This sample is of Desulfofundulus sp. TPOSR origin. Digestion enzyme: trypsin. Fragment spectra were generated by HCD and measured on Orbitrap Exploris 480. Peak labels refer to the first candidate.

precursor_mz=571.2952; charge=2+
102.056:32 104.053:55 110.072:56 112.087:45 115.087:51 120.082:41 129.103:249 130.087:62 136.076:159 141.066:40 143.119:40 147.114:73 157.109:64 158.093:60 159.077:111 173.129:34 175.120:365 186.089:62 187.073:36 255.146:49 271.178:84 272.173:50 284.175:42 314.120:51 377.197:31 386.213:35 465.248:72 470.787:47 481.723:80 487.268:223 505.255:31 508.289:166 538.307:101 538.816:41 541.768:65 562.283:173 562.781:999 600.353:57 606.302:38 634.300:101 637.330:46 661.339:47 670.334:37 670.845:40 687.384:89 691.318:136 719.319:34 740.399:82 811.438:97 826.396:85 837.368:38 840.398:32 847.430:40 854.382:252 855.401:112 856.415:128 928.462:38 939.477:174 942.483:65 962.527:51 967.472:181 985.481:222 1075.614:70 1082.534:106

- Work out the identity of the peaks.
  562.781 → precursor-NH3^2
175.120 → y1
854.382 → b7
985.481 → y8
967.472 → b8
939.477 → a8
562.283 → precursor-H2O^2
508.289 → y4
136.076 → imm Y
691.318 → b6
159.077 → int EG-CO
634.300 → b5
826.396 → a7
271.178 → y2-NH3
157.109 → y1-H2O
158.093 → y1-NH3
637.330 → y5
112.087 → imm R-NH3
928.462 → y7
606.302 → a5
837.368 → b7-NH3
187.073 → int EG
102.056 → imm E
377.197 → b3
505.255 → b4

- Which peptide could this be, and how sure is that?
  RGYQEGYLR, probability 0.99

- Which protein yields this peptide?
  Fumarate hydratase subunit alpha (SAMN02745219_00424, A0A1M6BKT2, Desulfofundulus thermosubterraneus), residues 99 to 107.

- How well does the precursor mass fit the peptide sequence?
  Calc. m/z 571.2911, error +7.2 ppm.

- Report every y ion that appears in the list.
  y1, y4, y5, y7 and y8.

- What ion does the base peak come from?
  Peak m/z 562.781 -> precursor-NH3^2: the whole peptide after loss of ammonia.